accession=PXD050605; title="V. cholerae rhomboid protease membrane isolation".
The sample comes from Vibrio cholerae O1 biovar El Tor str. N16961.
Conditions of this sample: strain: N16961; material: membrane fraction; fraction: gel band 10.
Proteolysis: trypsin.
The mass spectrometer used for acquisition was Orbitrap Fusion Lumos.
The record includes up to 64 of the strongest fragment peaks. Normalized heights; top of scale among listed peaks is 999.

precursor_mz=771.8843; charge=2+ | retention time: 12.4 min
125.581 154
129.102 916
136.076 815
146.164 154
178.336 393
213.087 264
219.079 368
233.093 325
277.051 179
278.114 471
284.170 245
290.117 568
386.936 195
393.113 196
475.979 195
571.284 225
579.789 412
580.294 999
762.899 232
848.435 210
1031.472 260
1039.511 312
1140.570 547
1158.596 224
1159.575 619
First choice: AM[+15.9949]AITTSNPQEVHK
Estimated confidence: very likely, 90%
Other contenders: n/a
Modified residues: oxidation on M2
Molecular formula: C64H107N19O23S
Theoretical neutral mass: 1541.7508 Da
Bonds covered: 6 of 13
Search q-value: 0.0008
Protein: Ribosome biogenesis GTPase A (VC_A0528, Q9KM60)
Protein positions: 86-99
Neutral mass: 1541.754 Da
Stretches of unproven order: A1-M2, T6-Q10, E11-V12, H13-K14
Identified fragments: 129.102: y1-H2O; 219.079: b2; 284.170: y2; 290.117: b3; 1031.472: b10; 1039.511: y9; 1140.570: y10